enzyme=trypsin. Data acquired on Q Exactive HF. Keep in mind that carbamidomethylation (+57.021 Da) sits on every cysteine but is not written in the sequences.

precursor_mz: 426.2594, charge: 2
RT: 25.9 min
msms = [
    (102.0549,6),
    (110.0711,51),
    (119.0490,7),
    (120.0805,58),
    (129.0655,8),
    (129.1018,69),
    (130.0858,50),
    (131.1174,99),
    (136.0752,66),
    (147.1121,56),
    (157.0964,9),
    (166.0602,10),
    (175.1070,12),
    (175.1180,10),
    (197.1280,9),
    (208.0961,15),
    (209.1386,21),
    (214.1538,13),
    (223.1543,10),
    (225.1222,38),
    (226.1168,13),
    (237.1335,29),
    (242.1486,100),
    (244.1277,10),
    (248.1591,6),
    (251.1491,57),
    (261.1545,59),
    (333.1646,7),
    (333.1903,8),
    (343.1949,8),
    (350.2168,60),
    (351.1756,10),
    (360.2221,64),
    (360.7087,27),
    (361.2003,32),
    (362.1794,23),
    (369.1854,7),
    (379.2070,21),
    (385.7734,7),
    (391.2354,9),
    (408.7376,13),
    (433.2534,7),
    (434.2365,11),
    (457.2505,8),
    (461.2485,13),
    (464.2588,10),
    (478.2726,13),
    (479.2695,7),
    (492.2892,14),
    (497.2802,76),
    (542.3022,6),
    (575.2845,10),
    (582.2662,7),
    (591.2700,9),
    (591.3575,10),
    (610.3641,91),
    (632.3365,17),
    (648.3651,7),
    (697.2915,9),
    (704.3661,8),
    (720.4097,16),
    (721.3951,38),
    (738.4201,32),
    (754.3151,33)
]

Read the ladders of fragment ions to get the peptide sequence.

Since the precursor at m/z 426.2594 has charge 2+, its neutral mass is 850.504 Da.

From the C-terminus, the y series, with water plus one proton (19.018) as its origin:
y1 147.1121: +128.0943 = K
y2 261.1545: +114.0424 = N
y3 360.2221: +99.0676 = V
y4 497.2802: +137.0581 = H
y5 610.3641: +113.0839 = L/I
y6 738.4201: +128.0560 = Q
Gap between the last y ion and the whole peptide (MH+): 113.09 = L/I

Reading from the N-terminal end, the b series starts at a proton (1.007):
b2 242.1486: +241.1413 = a gap that fits L/I + Q (order open)
b4 492.2892: +250.1406 = a gap that fits H + L/I (order open)
b5 591.3575: +99.0683 = V
Remainder from the last b ion to MH+ minus water: 242.14 = a gap that fits E + L/I, or K + N (order open)

The spectrum matches LQIHVNK, whose calculated mass is 850.502 Da. Telling L from I takes more than these masses.

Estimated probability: 99%
Ions assigned: 242.1486 b2, 610.3641 y5, 497.2802 y4, 129.1018 y1-H2O, 360.2221 y3, 350.2168 int. IHV, 261.1545 y2, 251.1491 int. IH, 147.1121 y1, 110.0711 immonium H, 130.0858 y1-NH3, 721.3951 y6-NH3, 225.1222 b2-NH3, 738.4201 y6, 361.2003 y6-NH3^2, 237.1335 int. HV, 379.2070 int. QIH, 209.1386 int. HV-CO, 492.2892 b4, 478.2726 int. QIHV, 214.1538 a2, 464.2588 int. IHVN, 591.3575 b5, 244.1277 y2-NH3, 351.1756 int. HVN, 223.1543 int. IH-CO, 343.1949 y3-NH3, 479.2695 y4-H2O